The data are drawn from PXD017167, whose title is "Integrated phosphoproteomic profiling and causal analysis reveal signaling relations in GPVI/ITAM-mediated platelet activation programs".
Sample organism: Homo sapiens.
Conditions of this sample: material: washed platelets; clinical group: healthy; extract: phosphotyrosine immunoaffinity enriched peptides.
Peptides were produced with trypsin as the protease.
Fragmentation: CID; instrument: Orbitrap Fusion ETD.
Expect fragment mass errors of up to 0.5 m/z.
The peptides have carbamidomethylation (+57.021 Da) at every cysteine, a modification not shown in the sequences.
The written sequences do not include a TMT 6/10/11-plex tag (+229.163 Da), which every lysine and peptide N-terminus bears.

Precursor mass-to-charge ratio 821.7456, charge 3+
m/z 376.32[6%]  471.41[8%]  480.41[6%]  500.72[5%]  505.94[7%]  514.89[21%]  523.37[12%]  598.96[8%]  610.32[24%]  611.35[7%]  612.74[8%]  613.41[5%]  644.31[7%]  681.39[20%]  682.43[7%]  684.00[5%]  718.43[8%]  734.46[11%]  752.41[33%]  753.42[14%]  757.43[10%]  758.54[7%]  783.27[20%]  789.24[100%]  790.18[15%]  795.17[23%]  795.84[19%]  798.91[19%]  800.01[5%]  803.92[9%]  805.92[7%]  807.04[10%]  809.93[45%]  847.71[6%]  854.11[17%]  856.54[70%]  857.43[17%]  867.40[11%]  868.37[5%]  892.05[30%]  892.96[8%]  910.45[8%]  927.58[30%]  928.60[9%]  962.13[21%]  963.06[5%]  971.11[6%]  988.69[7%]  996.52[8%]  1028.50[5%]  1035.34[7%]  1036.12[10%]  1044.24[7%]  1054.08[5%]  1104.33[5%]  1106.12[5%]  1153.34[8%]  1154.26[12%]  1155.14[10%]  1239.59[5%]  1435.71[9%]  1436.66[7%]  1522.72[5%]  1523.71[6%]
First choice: EERLPSSPVY[Phospho]EDAASFK
Probability correct: 0.99
Calculated monoisotopic mass: 2462.2136 Da
Explained intensity: 52%
Taxon: Homo sapiens
Precursor neutral mass: 2462.215 Da
Ions assigned: 376.32 y1, 471.41 b6^2, 514.89 b7^2, 523.37 y2, 610.32 y3, 612.74 b9^2, 644.31 b3, 681.39 y4, 682.43 y4 13C, 718.43 y10^2, 734.46 b10^2, 752.41 y5, 753.42 y5 13C, 757.43 b4, 798.91 b11^2, 854.11 y13^2, 856.54 b12^2, 867.40 y6, 868.37 y6 13C, 892.05 b13^2, 910.45 y14^2, 927.58 b14^2, 962.13 b15-H2O^2, 971.11 b15^2, 988.69 y15^2, 996.52 y7, 1028.50 b7, 1239.59 y8, 1435.71 y10, 1436.66 y10 13C, 1522.72 y11